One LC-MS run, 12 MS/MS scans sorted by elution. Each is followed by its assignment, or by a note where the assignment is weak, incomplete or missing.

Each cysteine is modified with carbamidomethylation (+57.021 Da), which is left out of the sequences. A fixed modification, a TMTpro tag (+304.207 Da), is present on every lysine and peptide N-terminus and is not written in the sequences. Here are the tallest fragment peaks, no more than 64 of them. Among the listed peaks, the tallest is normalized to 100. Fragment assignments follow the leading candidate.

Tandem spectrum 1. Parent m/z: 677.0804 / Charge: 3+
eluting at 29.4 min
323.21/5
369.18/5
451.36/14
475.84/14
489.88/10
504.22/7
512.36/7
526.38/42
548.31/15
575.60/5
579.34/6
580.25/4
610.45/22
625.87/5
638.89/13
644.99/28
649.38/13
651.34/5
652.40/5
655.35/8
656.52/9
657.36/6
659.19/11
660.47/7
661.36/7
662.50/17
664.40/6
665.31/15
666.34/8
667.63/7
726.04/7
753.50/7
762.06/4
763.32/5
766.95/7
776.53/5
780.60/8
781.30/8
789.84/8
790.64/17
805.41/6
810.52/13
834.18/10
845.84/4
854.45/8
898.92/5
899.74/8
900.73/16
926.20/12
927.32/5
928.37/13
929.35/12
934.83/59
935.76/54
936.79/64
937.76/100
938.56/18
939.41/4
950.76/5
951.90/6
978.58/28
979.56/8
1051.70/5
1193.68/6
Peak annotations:
451.36 → y1 +K
579.34 → y2 +Q
753.50 → y4 +SS
810.52 → y5 +G
978.58 → y7 +PA
489.88 → y7++
1193.68 → y9 +NT
950.76 → b3 +KVN
475.84 → b3++
1051.70 → b4 +T
526.38 → b4++
610.45 → b6++ +PA
638.89 → b7++ +G
726.04 → b9++ +SS
789.84 → b10++ +Q
649.38 → y3-NH3
979.56 → y7 isotope
Match: KVNTPAGSSQK
Confidence in the match: 99%
Close rivals: none

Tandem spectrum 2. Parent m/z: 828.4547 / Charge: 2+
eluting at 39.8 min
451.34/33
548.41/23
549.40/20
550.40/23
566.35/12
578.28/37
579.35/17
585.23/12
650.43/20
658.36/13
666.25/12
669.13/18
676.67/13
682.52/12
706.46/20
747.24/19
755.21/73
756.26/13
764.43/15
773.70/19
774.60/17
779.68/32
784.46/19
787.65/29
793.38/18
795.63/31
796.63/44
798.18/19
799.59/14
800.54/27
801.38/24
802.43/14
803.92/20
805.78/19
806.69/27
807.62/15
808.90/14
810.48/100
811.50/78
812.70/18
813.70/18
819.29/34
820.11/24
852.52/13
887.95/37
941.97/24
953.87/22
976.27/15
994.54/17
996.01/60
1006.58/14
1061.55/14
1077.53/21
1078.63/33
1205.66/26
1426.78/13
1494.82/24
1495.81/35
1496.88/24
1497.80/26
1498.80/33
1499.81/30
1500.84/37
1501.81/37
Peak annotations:
451.34 → y1 +K
579.35 → y2 +Q
650.43 → y3 +A
1078.63 → y6 +QNW
578.28 → b3 +GTD
706.46 → b4 +Q
1006.58 → b6 +NW
1077.53 → b7 +A
1205.66 → b8 +Q
1061.55 → y6-NH3
550.40 → a3
819.29 → precursor-H2O++
Match: GTDQNWAQK
Confidence in the match: 99%
Close rivals: none

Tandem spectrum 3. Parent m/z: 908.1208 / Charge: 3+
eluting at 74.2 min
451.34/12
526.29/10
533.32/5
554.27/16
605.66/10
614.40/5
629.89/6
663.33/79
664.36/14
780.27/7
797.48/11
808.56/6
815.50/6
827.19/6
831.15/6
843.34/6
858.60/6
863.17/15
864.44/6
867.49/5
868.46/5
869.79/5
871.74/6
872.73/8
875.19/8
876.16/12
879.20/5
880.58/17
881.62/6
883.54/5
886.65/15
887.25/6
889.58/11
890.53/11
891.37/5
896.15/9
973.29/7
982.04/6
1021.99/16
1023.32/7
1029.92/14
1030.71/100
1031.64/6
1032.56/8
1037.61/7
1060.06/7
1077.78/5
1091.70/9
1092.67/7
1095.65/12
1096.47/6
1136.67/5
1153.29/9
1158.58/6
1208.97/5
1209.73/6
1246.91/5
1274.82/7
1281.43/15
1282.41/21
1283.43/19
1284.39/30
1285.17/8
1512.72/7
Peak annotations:
663.33 → y5
843.34 → y11++
1095.65 → y15++
1153.29 → y16++ +D
533.32 → b2 +LD
1037.61 → b6
1136.67 → b7 +V
1512.72 → b10 +NFD
1030.71 → b12++ +KD
1274.82 → b16++
880.58 → a5
605.66 → y12+++ or y7++
1021.99 → b12-NH3++ or b12-H2O++
664.36 → y5 isotope
Match: LDNNFEVNFDKDPMEMR
Confidence in the match: 99%
Close rivals: none

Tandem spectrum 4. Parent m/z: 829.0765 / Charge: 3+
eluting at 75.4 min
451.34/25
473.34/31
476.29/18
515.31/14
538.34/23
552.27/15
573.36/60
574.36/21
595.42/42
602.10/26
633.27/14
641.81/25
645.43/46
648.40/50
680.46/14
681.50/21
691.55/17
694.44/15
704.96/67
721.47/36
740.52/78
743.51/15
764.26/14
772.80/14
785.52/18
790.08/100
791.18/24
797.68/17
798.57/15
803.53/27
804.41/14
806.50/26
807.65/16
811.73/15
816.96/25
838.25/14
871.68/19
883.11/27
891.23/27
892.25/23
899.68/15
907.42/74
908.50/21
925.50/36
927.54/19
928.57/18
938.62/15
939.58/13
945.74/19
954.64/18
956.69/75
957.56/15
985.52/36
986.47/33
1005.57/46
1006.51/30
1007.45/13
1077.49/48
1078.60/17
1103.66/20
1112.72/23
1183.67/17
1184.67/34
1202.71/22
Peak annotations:
476.29 → y4
721.47 → y6 +NM
907.42 → y7 +W
1006.51 → y8 +V
1077.49 → y9 +A
797.68 → y15++
645.43 → b3 +QLV
648.40 → b10++
704.96 → b11++ +I
740.52 → b12++ +A
790.08 → b13++ +V
883.11 → b14++ +W
1005.57 → b16++ +NM
1112.72 → b18++ +DV
1103.66 → b18-H2O++
908.50 → y7 isotope
1007.45 → y8 isotope
1078.60 → y9 isotope
Match: QLVSCSSDGGIAVWNMDVSR
Confidence in the match: 90%
Close rivals: none

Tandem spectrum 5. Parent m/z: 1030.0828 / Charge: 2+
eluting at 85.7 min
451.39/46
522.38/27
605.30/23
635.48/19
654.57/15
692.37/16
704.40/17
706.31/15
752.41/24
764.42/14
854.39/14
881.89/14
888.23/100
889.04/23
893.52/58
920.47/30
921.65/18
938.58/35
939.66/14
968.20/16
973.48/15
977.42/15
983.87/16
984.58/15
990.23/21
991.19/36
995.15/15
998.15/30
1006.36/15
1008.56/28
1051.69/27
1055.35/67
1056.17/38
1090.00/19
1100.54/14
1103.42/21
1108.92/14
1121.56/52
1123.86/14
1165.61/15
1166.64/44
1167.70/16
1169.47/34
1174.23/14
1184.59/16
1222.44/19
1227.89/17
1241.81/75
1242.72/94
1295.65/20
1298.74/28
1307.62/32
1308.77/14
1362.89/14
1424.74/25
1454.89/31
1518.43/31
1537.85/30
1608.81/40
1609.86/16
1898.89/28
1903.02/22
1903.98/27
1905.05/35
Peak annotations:
451.39 → y1 +K
522.38 → y2 +A
635.48 → y3 +I
764.42 → y4 +E
893.52 → y5 +E
1008.56 → y6 +D
1121.56 → y7 +L
1307.62 → y9 +SV
654.57 → y9++
1454.89 → y10 +F
605.30 → b3 +NSV
752.41 → b4 +F
938.58 → b6 +SV
1051.69 → b7 +L
1166.64 → b8 +D
1295.65 → b9 +E
1424.74 → b10 +E
1537.85 → b11 +I
1608.81 → b12 +A
920.47 → b6-H2O
921.65 → b6-H2O isotope
939.66 → b6 isotope
1167.70 → b8 isotope
1308.77 → y9 isotope
1609.86 → b12 isotope
Match: NSVFSVLDEEIAK
Confidence in the match: 99%
Close rivals: none

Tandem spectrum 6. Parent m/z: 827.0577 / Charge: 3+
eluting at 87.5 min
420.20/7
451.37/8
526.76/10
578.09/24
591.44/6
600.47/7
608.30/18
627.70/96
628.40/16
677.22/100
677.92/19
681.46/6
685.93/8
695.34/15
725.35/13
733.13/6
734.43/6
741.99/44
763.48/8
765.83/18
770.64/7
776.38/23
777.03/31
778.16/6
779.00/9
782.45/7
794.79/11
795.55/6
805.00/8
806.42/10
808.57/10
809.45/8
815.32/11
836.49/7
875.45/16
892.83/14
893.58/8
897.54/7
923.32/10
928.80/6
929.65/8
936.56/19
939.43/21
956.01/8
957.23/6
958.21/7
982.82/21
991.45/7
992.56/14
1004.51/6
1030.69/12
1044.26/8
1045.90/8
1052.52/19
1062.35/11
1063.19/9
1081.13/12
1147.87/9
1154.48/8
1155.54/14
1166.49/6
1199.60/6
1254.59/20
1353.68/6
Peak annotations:
420.20 → y4
608.30 → y6 +GM
695.34 → y7 +S
923.32 → y9 +DL
1166.49 → y12 +GDA
725.35 → b4
939.43 → b6 +VD
1052.52 → b7 +I
526.76 → b7++
1199.60 → b8 +F
685.93 → b10++ +NG
779.00 → b12++ +DA
836.49 → b13++ +D
892.83 → b14++ +L
936.56 → b15++ +S
1030.69 → b17++ +GM
1081.13 → b18++ +T
806.42 → b5-H2O
1353.68 → b10-NH3
734.43 → b11-H2O++
956.01 → b16-H2O++
677.22 → b10-H2O++ or y7-H2O
Match: TMGMVDIFNGDADLSGMTGSR
Confidence in the match: 99%
Close rivals: none

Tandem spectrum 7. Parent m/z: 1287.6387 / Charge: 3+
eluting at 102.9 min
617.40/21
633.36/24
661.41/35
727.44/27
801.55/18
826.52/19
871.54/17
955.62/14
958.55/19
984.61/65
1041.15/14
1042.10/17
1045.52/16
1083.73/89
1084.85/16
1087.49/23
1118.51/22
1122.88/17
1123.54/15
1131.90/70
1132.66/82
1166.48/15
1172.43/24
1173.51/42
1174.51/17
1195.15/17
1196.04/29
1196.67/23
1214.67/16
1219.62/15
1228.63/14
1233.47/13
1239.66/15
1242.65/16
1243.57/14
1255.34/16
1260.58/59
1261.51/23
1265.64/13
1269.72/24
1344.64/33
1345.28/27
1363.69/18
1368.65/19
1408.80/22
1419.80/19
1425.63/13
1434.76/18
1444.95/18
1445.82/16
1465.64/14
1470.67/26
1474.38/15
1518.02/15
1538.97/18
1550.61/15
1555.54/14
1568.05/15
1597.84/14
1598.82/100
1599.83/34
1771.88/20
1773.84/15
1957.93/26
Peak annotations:
727.44 → y3 +FEK
826.52 → y4 +V
955.62 → y5 +E
1118.51 → y6 +Y
1219.62 → y7 +T
1434.76 → y9 +SQ
1083.73 → y15++
1131.90 → y16++ +P
1196.04 → y17++ +Q
1344.64 → y20++ +SPL
1408.80 → y21++ +Q
1465.64 → y22++ +L
1045.52 → b6
1173.51 → b7 +Q
1260.58 → b8 +S
1470.67 → b10 +PL
1598.82 → b11 +Q
1518.02 → b23++
1568.05 → b24++ +V
1773.84 → y12-NH3
1242.65 → b8-H2O
1174.51 → b7 isotope
1261.51 → b8 isotope
1599.83 → b11 isotope
Match: GYEDYLQSPLQPLM(+15.99)DNLESQTYEVFEK
Confidence in the match: 99%
Close rivals: none

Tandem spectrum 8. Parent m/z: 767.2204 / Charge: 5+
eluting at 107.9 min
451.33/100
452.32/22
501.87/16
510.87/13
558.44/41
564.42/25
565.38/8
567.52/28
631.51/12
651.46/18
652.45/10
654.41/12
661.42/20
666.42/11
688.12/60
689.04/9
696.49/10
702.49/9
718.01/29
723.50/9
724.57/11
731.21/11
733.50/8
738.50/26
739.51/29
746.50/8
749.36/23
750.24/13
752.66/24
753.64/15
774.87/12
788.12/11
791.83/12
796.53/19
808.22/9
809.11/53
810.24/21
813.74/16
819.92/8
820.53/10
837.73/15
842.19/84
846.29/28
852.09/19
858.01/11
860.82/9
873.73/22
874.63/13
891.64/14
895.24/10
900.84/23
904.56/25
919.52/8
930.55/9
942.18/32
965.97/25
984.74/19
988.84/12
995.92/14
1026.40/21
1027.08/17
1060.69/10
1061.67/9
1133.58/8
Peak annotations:
451.33 → y1 +K
564.42 → y2 +L
651.46 → y3 +S
738.50 → y4 +S
661.42 → b3 +ENL
919.52 → b5 +EE
1133.58 → b7 +TL
688.12 → b9++ +QL
809.11 → b11++ +EI
873.73 → b12++ +E
930.55 → b13++ +N
733.50 → y14-H2O+++
452.32 → y1 isotope
565.38 → y2 isotope
652.45 → y3 isotope
Match: ENLEETLQLEIENCKEEIASISSLK
Confidence in the match: 90%
Close rivals: none

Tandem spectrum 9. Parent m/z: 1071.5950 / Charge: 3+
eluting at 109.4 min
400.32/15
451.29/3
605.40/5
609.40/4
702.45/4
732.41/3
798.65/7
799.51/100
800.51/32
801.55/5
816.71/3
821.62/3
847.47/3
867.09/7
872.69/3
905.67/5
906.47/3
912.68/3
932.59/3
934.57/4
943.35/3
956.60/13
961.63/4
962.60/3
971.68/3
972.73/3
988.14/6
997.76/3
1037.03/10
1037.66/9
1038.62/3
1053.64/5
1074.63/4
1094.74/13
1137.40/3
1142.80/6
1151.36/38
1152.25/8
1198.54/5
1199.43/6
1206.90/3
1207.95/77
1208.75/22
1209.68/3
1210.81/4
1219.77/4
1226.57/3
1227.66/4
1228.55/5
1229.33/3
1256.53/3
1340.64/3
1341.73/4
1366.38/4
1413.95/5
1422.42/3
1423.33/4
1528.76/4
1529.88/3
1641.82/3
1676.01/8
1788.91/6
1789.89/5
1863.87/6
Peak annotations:
451.29 → y1 +K
605.40 → y3 +PG
702.45 → y4 +P
799.51 → y5 +P
400.32 → y5++
912.68 → y6 +L
956.60 → y15++
732.41 → b4
847.47 → b5 +D
961.63 → b7 +GG
1074.63 → b8 +L
1528.76 → b12
1641.82 → b13 +L
821.62 → b13++
1788.91 → b14 +F
1037.03 → b17++ +GNL
1094.74 → b18++ +D
1151.36 → b19++ +L
1207.95 → b20++ +L
971.68 → b16-H2O++
800.51 → y5 isotope
962.60 → b7 isotope
1529.88 → b12 isotope
1789.89 → b14 isotope
Match: QEGLDGGLPEEVLFGNLDLLPPPGK
Confidence in the match: 99%
Close rivals: none

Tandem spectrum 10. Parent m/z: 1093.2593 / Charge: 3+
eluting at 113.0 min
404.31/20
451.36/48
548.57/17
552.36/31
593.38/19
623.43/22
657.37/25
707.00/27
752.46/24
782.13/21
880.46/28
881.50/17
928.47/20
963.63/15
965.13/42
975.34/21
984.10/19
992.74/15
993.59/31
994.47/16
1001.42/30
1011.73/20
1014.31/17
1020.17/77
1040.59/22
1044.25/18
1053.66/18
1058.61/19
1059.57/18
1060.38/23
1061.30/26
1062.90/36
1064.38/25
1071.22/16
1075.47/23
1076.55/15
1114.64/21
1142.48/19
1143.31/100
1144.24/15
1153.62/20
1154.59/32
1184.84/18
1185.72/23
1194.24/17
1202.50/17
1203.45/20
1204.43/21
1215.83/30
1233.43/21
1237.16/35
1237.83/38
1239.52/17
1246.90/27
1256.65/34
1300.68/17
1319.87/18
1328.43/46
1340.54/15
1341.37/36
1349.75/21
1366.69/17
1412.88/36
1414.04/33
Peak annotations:
451.36 → y1 +K
552.36 → y2 +T
623.43 → y3 +A
752.46 → y4 +E
880.46 → y5 +Q
993.59 → y6 +L
1349.75 → y9 +ENI
1011.73 → y16++
404.31 → b1 +V
928.47 → b7
1114.64 → b9 +SV
1185.72 → b10 +A
1256.65 → b11 +A
1412.88 → b13 +GV
707.00 → b13++
965.13 → b18++
1143.31 → b21++ +ENI
1328.43 → b24++ +LQE
881.50 → y5 isotope
994.47 → y6 isotope
1414.04 → b13 isotope
Match: VPGGAELSVAAGVAEGQMENILQEATK
Confidence in the match: 99%
Close rivals: none

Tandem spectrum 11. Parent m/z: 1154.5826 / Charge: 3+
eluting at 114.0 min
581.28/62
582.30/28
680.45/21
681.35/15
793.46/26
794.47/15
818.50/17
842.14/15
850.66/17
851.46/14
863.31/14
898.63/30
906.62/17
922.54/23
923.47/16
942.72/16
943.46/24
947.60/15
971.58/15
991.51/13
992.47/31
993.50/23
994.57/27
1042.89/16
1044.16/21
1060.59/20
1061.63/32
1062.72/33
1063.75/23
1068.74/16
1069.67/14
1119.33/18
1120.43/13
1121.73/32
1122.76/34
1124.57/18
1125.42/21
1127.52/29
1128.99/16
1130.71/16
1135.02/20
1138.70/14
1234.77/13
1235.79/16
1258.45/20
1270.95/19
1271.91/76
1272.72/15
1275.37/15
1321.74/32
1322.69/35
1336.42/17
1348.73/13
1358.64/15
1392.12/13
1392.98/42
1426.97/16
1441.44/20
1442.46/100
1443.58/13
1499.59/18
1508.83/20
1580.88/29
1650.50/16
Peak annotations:
581.28 → y4
680.45 → y5 +V
793.46 → y6 +L
922.54 → y7 +E
993.50 → y8 +A
1121.73 → y9 +Q
1234.77 → y10 +L
1258.45 → y21++
1322.69 → y22++ +E
818.50 → b5
947.60 → b6 +E
1060.59 → b7 +I
942.72 → b14++
1270.95 → b20++
1441.44 → b23++ +ELV
582.30 → y4 isotope
794.47 → y6 isotope
923.47 → y7 isotope
Match: TVEAIEIDCYNSLAACLLQAELVNYER
Confidence in the match: 90%
Close rivals: none

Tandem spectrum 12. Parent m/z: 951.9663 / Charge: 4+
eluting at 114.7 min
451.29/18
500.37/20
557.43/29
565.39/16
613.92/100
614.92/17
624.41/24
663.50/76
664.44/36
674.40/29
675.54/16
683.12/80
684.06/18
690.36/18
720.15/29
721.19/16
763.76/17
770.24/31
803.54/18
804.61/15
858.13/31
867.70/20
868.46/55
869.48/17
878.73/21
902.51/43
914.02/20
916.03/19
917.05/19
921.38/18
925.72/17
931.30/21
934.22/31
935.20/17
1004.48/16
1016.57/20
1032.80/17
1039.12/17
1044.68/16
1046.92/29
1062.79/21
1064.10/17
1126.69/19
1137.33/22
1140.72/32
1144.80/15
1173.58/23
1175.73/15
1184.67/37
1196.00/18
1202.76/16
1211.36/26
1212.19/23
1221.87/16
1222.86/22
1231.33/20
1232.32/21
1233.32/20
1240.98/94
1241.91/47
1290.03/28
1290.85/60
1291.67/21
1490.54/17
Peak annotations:
690.36 → y6
803.54 → y7 +I
1126.69 → y20++
1240.98 → y22++ +ID
1290.03 → y23++ +V
624.41 → b3 +GFD
868.46 → b5 +PF
613.92 → b8++ +MNL
663.50 → b9++ +V
1137.33 → b17++
1231.33 → b19++ +TS
869.48 → b5 isotope
Match: GFDPFMNLVIDECVEMATSGQQNNIGM(+15.99)VVIR
Confidence in the match: 70%
Close rivals: GFDPFMNLVIDECVEM(+15.99)ATSGQQNNIGMVVIR (15%)
Too few site-determining ions to place the modification firmly.

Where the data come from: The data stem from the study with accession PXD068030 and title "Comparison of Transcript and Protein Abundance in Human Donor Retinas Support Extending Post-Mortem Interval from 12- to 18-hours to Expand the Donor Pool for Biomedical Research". Organism: Homo sapiens. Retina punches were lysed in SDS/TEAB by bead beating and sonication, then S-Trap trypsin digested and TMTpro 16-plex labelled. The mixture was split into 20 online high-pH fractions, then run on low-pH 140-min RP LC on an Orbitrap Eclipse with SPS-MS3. Experimental condition: material: retina (macular punch inferior to fovea); mixed in multiplex: post-mortem interval 12 h and 18 h, 7 donors; fraction: high pH fraction 27% acetonitrile. Enzyme used for proteolysis: trypsin. The peptide ions were fragmented by CID; the mass spectrometer was Orbitrap Eclipse. Fragment m/z values are accurate only to about 0.5.